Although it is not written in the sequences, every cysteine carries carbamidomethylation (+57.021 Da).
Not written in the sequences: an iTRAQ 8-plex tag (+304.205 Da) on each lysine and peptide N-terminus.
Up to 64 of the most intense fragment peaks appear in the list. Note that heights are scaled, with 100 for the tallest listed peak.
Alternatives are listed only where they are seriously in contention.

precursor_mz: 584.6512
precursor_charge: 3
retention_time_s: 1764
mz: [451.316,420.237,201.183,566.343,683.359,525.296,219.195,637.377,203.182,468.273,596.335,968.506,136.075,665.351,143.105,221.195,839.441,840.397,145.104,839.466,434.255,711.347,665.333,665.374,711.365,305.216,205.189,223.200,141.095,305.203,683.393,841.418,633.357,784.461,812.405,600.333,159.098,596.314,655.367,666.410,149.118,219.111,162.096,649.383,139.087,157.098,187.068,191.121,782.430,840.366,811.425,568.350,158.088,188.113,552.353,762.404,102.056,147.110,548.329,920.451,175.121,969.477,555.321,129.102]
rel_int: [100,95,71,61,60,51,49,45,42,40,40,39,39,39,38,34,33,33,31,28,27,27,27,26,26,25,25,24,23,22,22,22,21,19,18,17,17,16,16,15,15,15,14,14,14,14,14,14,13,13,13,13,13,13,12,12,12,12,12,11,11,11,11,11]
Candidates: {"YGASVGEFADK": "99%"}
Molecular formula: C65[13C]14H122N18[15N]2O24
Monoisotopic mass: 1750.9351 Da
Mass error: -1.9 ppm
Explained intensity: 37%
Bond coverage: 10 of 10
From protein: ATP synthase subunit b (ATP5PB, A0ABI7Z181)
Protein positions: 146-156
Protein's organism: Felis catus
Precursor neutral mass: 1750.932 Da
Order not fixed by the main ion series: none
Fragment annotation: imm. E 102.06 | imm. Y 136.08 | y1 451.32 | b1 468.27 | b2 525.30 | y2-H2O 548.33 | y2 566.34 | a3 568.35 | b3 596.34 | y3 637.38 | a4 655.37 | b4-H2O 665.35 | b4 683.36 | b5 782.43 | y4 784.46 | b6 839.47 | b7 968.51

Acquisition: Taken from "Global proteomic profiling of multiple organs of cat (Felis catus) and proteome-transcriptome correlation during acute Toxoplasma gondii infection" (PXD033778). Taxon: Felis catus. The sample: time: 7 days post-infection. The proteins had been digested by trypsin. Spectrometer: TripleTOF 5600.